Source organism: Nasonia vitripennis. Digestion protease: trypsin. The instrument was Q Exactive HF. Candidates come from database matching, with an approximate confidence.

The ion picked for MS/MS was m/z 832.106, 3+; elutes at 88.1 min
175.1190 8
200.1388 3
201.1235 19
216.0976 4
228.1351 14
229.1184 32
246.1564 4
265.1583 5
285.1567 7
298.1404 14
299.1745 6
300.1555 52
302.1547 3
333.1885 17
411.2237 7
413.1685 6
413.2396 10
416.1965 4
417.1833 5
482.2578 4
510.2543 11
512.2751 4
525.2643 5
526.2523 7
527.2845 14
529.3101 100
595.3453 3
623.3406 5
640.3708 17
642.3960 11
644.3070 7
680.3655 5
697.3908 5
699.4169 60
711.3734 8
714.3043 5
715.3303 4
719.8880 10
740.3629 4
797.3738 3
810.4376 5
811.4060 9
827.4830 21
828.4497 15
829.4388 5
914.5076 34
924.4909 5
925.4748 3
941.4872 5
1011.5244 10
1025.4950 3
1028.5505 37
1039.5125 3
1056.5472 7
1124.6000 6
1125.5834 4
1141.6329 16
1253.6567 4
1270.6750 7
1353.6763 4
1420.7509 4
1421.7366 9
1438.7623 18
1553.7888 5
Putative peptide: DLAINLGMLDPAELNSQGLPVSAR
Probability: 99%
Other contenders: none found
Modifications: none; Molecular formula: C107H180N30O36S; Theoretical neutral mass: 2493.2897 Da; Matched intensity: 89%; Bond coverage: 19 of 23; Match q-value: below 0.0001; Observed mass: 2493.296 Da
Ion assignments: 175.1190 y1, 246.1564 y2, 333.1885 y3, 529.3101 y5, 265.1583 y5^2, 642.3960 y6, 699.4169 y7, 827.4830 y8, 914.5076 y9, 1028.5505 y10, 1141.6329 y11, 1270.6750 y12, 1438.7623 y14, 719.8880 y14^2, 1553.7888 y15, 229.1184 b2, 300.1555 b3, 413.2396 b4, 527.2845 b5, 640.3708 b6, 697.3908 b7, 1056.5472 b10, 1353.6763 b13, 1011.5244 y10-NH3, 1124.6000 y11-NH3, 1253.6567 y12-NH3, 1420.7509 y14-H2O, 1421.7366 y14-NH3, 711.3734 y14-NH3^2, 510.2543 b5-NH3, 623.3406 b6-NH3, 680.3655 b7-NH3, 811.4060 b8-NH3, 924.4909 b9-NH3, 1039.5125 b10-NH3, 201.1235 a2, 200.1388 IN-CO internal, 216.0976 SQ internal, 228.1351 IN internal, 285.1567 NLG internal, 298.1404 PAE internal, 299.1745 AIN internal, 302.1547 LGM internal, 411.2237 PAEL internal, 413.1685 DPAE internal, 416.1965 NLGM internal, 417.1833 GMLD internal, 525.2643 PAELN internal